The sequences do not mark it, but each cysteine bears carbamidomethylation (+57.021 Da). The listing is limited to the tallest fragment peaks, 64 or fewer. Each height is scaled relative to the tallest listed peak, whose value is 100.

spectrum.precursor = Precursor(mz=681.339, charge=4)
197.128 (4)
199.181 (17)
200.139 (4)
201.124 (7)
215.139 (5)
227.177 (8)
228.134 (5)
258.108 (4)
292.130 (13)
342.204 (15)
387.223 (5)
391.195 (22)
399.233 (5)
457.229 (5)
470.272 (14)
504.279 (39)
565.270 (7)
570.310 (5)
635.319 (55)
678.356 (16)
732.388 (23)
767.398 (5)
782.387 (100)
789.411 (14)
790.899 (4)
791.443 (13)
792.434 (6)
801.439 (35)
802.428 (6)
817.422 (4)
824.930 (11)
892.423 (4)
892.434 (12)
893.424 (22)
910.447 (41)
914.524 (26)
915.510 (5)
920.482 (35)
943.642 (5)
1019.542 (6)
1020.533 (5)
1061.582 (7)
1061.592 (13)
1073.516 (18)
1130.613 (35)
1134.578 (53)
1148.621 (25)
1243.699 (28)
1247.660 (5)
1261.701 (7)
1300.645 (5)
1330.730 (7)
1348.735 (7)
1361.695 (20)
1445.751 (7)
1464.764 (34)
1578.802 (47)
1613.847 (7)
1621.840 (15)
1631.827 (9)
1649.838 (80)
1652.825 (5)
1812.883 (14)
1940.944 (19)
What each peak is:
197.128 internal LT-H2O
201.124 internal SI
215.139 internal LT
292.130 internal YQ
391.195 y3
399.233 b3
470.272 b4
504.279 y4
635.319 y5
732.388 b13 2+
782.387 y6
789.411 b14 2+
801.439 b7
824.930 b15 2+
892.434 y7-H2O
893.424 y7-NH3
910.447 y7
914.524 b8
1061.592 b9
1073.516 y8
1130.613 b10-H2O
1148.621 b10
1243.699 b11-H2O
1261.701 b11
1330.730 b12-H2O
1348.735 b12
1445.751 b13-H2O
1631.827 b15-NH3
Best match: RIEAPPHIFSISDNAYQFMLTDR picked at isotope +1
Confidence: 0.85
Elemental formula: C122H185N33O36S; Cleavages seen: 16 of 22; Stretches of unproven order: R1-E3, P5-H7, T21-R23

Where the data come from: Taxon: Danio rerio. Sample conditions: material: regenerating mandible tissue. Digested with trypsin. Analysis was carried out on Q Exactive HF. Charge deconvolution was applied to those fragments whose charge was readable.